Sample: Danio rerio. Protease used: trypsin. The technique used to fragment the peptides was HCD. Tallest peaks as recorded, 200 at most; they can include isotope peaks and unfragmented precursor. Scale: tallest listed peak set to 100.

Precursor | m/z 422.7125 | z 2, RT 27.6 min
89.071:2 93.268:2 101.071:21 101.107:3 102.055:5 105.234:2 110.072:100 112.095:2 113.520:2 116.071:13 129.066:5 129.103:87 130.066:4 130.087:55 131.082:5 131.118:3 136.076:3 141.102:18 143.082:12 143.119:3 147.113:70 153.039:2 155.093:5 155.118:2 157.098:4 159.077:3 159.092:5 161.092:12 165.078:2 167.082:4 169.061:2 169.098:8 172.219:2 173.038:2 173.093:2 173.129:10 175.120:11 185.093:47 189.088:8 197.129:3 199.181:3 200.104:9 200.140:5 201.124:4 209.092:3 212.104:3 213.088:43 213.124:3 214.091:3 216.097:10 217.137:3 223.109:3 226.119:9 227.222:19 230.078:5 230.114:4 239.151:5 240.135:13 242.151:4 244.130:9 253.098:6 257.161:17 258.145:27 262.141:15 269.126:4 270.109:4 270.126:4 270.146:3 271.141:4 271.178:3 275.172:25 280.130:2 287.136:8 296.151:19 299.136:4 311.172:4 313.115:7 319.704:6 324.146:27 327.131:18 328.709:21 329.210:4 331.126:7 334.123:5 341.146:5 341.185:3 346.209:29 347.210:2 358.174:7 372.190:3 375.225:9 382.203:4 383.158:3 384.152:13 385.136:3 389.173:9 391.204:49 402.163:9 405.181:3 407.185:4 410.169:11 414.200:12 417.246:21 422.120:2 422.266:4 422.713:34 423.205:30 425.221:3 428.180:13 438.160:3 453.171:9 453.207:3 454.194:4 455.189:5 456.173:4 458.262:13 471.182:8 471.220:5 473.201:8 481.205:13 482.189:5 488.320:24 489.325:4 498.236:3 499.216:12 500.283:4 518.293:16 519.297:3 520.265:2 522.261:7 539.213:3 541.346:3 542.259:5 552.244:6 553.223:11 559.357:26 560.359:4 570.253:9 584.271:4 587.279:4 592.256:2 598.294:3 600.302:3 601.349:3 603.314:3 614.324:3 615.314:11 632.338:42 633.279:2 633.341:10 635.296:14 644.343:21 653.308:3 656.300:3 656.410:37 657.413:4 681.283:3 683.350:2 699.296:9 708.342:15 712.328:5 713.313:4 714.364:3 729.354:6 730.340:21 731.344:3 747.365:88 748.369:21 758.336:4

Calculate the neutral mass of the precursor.
Taking the proton mass 1.00728 off the m/z and then multiplying by 2 gives 843.410 Da.

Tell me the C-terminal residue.
K = lysine.

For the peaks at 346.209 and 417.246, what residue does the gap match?
The difference is 71.037, which corresponds to alanine (A), residue mass 71.037.

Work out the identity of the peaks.
y(1) 147.113; y(2) 275.172; y(3) 346.209; y(4) 417.246; y(5) 518.293; y(6) 632.338; y(7) 747.365; b(2) 213.088; b(3) 327.131; b(4) 428.180; b(5) 499.216; b(6) 570.253; y(1)-H2O 129.103; y(1)-NH3 130.087; y(2)-H2O 257.161; y(2)-NH3 258.145; y(5)-H2O 500.283; y(6)-H2O 614.324; y(6)-NH3 615.314; y(7)-H2O 729.354; y(7)-NH3 730.340; b(4)-H2O 410.169; b(5)-H2O 481.205; b(5)-NH3 482.189; b(6)-H2O 552.244; b(6)-NH3 553.223; b(7)-NH3 681.283; a(2) 185.093; a(3) 299.136; a(5) 471.220; a(6) 542.259; p-NH3^2+ 414.200; p^2+ 422.713; int. AA 143.082; int. TA 173.093; int. AQ 200.104; int. NT 216.097; int. TAA-H2O 226.119; int. DN 230.078; int. TAA 244.130; int. NTA-H2O 269.126; int. AAQ 271.141; int. NTA 287.136; int. DNT-H2O 313.115; int. DNT 331.126; int. NTAA 358.174; int. TAAQ 372.190; int. DNTA 402.163; Imm-Q 101.071; Imm-K 101.107; b(2) 13C 214.091; y(3) 13C 347.210; y(5) 13C 519.297; y(6) 13C 633.341; y(7)-NH3 13C 731.344; y(7) 13C 748.369

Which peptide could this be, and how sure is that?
{"PDNTAAQK": "99%"}

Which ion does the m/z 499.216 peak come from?
What appears at m/z 499.216 is b(5), namely the first 5 residues (PDNTA), charge 1+.

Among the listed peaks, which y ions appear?
y1, y2, y3, y4, y5, y6 and y7.

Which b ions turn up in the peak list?
b2, b3, b4, b5 and b6.